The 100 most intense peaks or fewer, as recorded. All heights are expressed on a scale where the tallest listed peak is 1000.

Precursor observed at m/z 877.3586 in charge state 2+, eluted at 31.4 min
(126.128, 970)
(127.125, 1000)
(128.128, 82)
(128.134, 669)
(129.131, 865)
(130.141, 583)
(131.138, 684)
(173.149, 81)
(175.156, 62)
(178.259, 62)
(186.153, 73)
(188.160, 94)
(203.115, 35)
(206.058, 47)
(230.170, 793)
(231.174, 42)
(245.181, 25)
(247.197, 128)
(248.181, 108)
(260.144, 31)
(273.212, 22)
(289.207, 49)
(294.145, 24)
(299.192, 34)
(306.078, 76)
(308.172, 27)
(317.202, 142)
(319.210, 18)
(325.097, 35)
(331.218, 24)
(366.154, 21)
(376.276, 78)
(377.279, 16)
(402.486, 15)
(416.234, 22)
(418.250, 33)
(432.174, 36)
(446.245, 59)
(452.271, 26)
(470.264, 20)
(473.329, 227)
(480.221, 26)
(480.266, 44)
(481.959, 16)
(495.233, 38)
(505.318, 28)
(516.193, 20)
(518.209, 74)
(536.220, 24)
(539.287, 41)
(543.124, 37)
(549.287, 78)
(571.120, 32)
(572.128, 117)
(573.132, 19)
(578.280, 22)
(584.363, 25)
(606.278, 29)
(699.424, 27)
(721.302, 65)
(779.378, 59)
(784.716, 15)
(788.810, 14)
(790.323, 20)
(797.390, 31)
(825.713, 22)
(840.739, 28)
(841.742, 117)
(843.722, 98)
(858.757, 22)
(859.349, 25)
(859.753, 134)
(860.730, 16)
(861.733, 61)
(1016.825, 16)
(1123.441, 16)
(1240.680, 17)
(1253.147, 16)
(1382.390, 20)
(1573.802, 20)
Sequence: (+229.16)-SEC(+57.02)DS(+79.97)S(+79.97)PEPK(+229.16)
Estimated probability: 99%
Mods: a TMT 6/10/11-plex tag on the N-terminus, carbamidomethylation on C3, phosphorylation on S5, phosphorylation on S6 and a TMT 6/10/11-plex tag on K10
Chemical formula: C60[13C]8H112N14[15N]2O31P2S
Mass error: -3.3 ppm
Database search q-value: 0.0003
Protein's organism: Homo sapiens
Precursor neutral mass: 1752.703 Da
Identified fragments: 127.125 (reporter), 126.128 (reporter), 129.131 (reporter), 230.170 (whole tag), 131.138 (reporter), 128.134 (reporter), 130.141 (reporter), 473.329 (y_2), 317.202 (b_1), 128.128 (reporter), 376.276 (y_1), 721.302 (b_4), 446.245 (b_2), 289.207 (a_1), 231.174 (whole tag 13C), 418.250 (a_2), 606.278 (b_3), 699.424 (y_4), 584.363 (y_3-H2O), 578.280 (a_3), 790.323 (b_5-H3PO4), 377.279 (y_1 13C)

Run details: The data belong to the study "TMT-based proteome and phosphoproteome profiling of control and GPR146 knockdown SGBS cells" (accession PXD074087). Species sampled: Homo sapiens. Recorded for this sample: strain: SGBS; material: preadipocyte cells; extract: TiO2-enriched phosphopeptides; multiplexed conditions: control and GPR146 knockdown, 3 replicates each. Digestion was done with trypsin. Data were collected with HCD fragmentation on Orbitrap Fusion Lumos.